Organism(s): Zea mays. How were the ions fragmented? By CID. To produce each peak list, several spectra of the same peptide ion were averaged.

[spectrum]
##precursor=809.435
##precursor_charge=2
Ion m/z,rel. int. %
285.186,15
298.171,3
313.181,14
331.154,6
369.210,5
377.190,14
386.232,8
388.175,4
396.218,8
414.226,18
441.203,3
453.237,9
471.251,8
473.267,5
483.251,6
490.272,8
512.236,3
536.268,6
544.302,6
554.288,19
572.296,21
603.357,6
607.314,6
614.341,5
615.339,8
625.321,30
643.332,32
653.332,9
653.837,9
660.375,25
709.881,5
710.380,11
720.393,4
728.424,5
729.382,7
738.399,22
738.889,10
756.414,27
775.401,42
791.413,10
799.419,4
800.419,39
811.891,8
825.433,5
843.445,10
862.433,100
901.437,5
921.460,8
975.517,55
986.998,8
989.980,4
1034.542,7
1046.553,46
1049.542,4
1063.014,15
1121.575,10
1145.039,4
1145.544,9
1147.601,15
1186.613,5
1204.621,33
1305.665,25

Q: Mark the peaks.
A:
- 285.186: a4
- 313.181: b4
- 331.154: internal-TGTA
- 377.190: y3
- 386.232: a5
- 396.218: b5-H2O
- 414.226: b5
- 453.237: b6-H2O
- 471.251: b6
- 490.272: y4
- 544.302: a7
- 554.288: b7-H2O
- 572.296: b7
- 603.357: y5
- 615.339: a8
- 625.321: b8-H2O
- 643.332: b8
- 653.332: y13²⁺
- 653.837: y13²⁺ M+1
- 660.375: y6
- 709.881: y14²⁺
- 728.424: a9
- 729.382: y15-H2O²⁺
- 756.414: b9
- 775.401: y7
- 800.419: parent-H2O²⁺
- 825.433: b10-H2O
- 843.445: b10
- 862.433: y8
- 975.517: y9
- 1046.553: y10
- 1147.601: y11
- 1186.613: y12-H2O
- 1204.621: y12
- 1305.665: y13

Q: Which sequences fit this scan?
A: AAGLTGTAISN(deam)GLIAMR
Confidence: 0.99
Competing matches: none close

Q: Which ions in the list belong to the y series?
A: y3, y4, y5, y6, y7, y8, y9, y10, y11, y12, y13 and y14.